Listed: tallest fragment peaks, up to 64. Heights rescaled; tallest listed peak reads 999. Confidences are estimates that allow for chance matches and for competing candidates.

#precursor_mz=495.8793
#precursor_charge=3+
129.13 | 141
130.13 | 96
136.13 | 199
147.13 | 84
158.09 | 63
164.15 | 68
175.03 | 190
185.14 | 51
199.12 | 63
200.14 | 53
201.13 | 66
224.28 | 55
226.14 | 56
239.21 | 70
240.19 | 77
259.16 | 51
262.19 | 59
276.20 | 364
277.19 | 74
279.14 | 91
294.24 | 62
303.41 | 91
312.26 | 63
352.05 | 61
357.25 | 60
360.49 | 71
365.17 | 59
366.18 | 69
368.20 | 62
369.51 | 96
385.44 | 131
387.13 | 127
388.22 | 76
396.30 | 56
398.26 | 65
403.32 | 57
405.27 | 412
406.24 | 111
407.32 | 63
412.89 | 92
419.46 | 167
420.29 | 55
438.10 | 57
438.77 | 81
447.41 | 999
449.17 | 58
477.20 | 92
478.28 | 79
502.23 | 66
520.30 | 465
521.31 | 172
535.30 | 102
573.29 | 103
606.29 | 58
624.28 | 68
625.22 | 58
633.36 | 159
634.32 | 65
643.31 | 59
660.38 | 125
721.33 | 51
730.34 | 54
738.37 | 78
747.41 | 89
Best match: QKGS(ph)EENLDETR
Posterior probability: 99%
Alternatives: none found
Mods: phosphorylation on S4
Elemental formula: C55H93N18O28P
Calculated monoisotopic mass: 1484.6144 Da
Intensity explained: 36%
From protein: Alpha-adducin (Add1, Q9QYC0)
Position in protein: 583-594
Species: Mus musculus
Residues whose order the peaks leave open: Q1-K2, G3-E5
Peak assignments: b2++ 129.13, y1 175.03, b2-H2O 239.21, b2-NH3 240.19, y2-NH3 259.16, y2 276.20, y3 405.27, y3 13C 406.24, y7++ 438.77, y4-H2O 502.23, y4 520.30, y4 13C 521.31, y5 633.36, y5 13C 634.32, b6-H2O 721.33, y6 747.41

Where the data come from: organism=Mus musculus. Source instrument: Orbitrap Fusion Lumos. Expect fragment mass errors of up to 0.5 m/z.